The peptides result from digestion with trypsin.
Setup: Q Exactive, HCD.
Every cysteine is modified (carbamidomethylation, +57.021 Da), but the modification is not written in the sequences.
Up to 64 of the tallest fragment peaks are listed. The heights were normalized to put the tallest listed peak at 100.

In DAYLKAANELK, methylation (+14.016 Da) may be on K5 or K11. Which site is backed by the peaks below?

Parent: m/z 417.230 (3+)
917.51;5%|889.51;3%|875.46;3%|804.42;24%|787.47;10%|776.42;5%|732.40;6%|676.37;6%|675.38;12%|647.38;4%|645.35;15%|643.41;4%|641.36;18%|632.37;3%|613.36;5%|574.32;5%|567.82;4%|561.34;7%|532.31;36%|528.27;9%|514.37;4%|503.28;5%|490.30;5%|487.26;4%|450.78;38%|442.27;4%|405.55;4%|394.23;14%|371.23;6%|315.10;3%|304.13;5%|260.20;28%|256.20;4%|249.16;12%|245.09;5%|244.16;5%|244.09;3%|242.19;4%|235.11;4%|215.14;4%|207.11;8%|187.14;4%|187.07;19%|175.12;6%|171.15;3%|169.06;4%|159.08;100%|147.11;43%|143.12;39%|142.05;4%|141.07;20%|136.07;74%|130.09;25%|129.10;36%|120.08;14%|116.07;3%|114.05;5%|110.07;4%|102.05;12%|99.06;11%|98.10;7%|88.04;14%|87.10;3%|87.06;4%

K5 bears the modification, and the peptide is DAYLK(+14.02)AANELK. The observation of y1 at 147.11, y2 at 260.20 and y6 at 645.35 is consistent with K5 and inconsistent with K11.

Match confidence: 0.90
Interpreted peaks: 147.11 y1 +K; 260.20 y2 +L; 503.28 y4 +NE; 574.32 y5 +A; 645.35 y6 +A; 787.47 y7 +K(+14.02); 394.23 y7++; 450.78 y8++ +L; 532.31 y9++ +Y; 567.82 y10++ +A; 187.07 b2 +DA; 129.10 y1-H2O; 130.09 y1-NH3; 242.19 y2-H2O; 371.23 y3-H2O; 169.06 b2-H2O; 88.04 a1; 159.08 a2; 207.11 internal AY-CO; 235.11 internal AY; 244.09 internal NE; 256.20 internal LK(+14.02); 490.30 internal AYLK(+14.02); 87.06 imm N; 102.05 imm E; 136.07 imm Y